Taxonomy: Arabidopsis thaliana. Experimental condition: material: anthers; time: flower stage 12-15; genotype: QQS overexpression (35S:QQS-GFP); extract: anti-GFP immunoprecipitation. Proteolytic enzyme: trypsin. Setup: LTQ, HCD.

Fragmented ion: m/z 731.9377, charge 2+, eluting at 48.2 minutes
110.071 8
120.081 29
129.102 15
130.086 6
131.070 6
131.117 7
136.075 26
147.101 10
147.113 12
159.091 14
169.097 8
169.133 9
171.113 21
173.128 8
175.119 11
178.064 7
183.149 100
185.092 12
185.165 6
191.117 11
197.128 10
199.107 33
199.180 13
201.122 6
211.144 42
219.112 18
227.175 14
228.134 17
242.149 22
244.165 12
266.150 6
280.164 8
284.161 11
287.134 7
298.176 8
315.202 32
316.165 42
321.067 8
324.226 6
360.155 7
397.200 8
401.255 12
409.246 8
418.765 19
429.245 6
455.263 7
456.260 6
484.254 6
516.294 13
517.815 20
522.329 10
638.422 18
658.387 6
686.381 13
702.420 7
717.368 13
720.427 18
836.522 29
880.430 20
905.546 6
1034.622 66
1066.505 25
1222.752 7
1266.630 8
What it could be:
1) FAPIPTPTPIIPAK (confidence 99%)
Modified residues: none
Chemical formula: C72H115N15O17
Monoisotopic mass: 1461.8595 Da
Mass error: +0.9 ppm
Bond coverage: 7 of 13
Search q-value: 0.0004
Termini: one end was not made by the enzyme
Peak identities:
110.071 8 ?
120.081 29 F immonium
129.102 15 y1-H2O
130.086 6 y1-NH3
131.070 6 ?
131.117 7 ?
136.075 26 ?
147.101 10 ?
147.113 12 y1
159.091 14 ?
169.097 8 ?
169.133 9 ?
171.113 21 ?
173.128 8 ?
175.119 11 ?
178.064 7 ?
183.149 100 ?
185.092 12 ?
185.165 6 ?
191.117 11 a2
197.128 10 ?
199.107 33 ?
199.180 13 ?
201.122 6 y2-NH3
211.144 42 ?
219.112 18 b2
227.175 14 ?
228.134 17 ?
242.149 22 ?
244.165 12 ?
266.150 6 ?
280.164 8 ?
284.161 11 ?
287.134 7 ?
298.176 8 y3-NH3
315.202 32 y3
316.165 42 b3
321.067 8 ?
324.226 6 PII internal
360.155 7 ?
397.200 8 ?
401.255 12 a4
409.246 8 PIPT internal
418.765 19 y8^2
429.245 6 b4
455.263 7 ?
456.260 6 ?
484.254 6 ?
516.294 13 ?
517.815 20 y10^2
522.329 10 PTPII internal
638.422 18 y6
658.387 6 ?
686.381 13 ?
702.420 7 ?
717.368 13 ?
720.427 18 ?
836.522 29 y8
880.430 20 ?
905.546 6 ?
1034.622 66 y10
1066.505 25 ?
1222.752 7 ?
1266.630 8 ?